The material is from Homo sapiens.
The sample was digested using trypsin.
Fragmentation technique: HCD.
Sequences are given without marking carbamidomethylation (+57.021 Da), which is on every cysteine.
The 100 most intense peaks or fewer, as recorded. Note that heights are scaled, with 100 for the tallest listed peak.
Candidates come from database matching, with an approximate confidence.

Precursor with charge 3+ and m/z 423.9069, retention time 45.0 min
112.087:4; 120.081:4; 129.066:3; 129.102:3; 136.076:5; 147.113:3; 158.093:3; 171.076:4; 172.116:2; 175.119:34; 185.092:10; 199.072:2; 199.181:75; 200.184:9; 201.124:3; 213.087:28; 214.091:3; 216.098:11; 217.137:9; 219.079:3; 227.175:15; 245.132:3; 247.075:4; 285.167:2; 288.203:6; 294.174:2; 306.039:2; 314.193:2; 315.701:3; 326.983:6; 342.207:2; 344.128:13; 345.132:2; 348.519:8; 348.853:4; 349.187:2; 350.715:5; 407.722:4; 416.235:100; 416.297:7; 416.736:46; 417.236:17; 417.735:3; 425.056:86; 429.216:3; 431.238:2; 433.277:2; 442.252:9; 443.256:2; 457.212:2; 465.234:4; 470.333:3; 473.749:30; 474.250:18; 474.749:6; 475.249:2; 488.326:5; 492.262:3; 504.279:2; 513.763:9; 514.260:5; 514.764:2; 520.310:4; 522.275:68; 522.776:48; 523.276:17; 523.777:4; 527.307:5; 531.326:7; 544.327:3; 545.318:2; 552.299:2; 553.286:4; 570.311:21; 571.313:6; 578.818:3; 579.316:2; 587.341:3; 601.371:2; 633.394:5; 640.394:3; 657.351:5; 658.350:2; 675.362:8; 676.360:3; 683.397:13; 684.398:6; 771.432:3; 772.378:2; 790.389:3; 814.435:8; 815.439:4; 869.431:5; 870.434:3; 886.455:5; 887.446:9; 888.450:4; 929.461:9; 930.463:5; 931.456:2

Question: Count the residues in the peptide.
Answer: Number of residues: 10.

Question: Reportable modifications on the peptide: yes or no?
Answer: Nope.

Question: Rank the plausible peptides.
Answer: ILPDMLQQRR [very high]

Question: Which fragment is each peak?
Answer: 112.087 -> Imm-R-NH3, 158.093 -> y1-NH3, 175.119 -> y1, 185.092 -> int. PD-CO, 199.181 -> a2, 200.184 -> a2 iso1, 213.087 -> int. PD, 214.091 -> int. PD iso1, 217.137 -> int. ML-CO, 219.079 -> int. DM-CO, 227.175 -> b2, 245.132 -> int. ML, 247.075 -> int. DM, 285.167 -> int. QR, 294.174 -> y4++, 314.193 -> y2-NH3, 344.128 -> int. PDM, 345.132 -> int. PDM iso1, 348.519 -> y8+++, 348.853 -> y8+++ iso1, 349.187 -> y8+++ iso2, 350.715 -> y5++, 407.722 -> y6-NH3++, 416.235 -> y6++, 416.736 -> y6++ iso1, 417.236 -> y6++ iso2, 417.735 -> y6++ iso3, 442.252 -> y3-NH3, 443.256 -> y3-NH3 iso1, 457.212 -> int. LPDM, 465.234 -> y7-NH3++, 473.749 -> y7++, 474.250 -> y7++ iso1, 474.749 -> y7++ iso2, 475.249 -> y7++ iso3, 513.763 -> y8-NH3++, 514.260 -> y8-NH3++ iso1, 514.764 -> y8-NH3++ iso2, 522.275 -> y8++, 522.776 -> y8++ iso1, 523.276 -> y8++ iso2, 523.777 -> y8++ iso3, 570.311 -> y4-NH3, 571.313 -> y4-NH3 iso1, 578.818 -> y9++, 579.316 -> y9++ iso1, 587.341 -> y4, 683.397 -> y5-NH3, 684.398 -> y5-NH3 iso1, 814.435 -> y6-NH3, 815.439 -> y6-NH3 iso1, 929.461 -> y7-NH3, 930.463 -> y7-NH3 iso1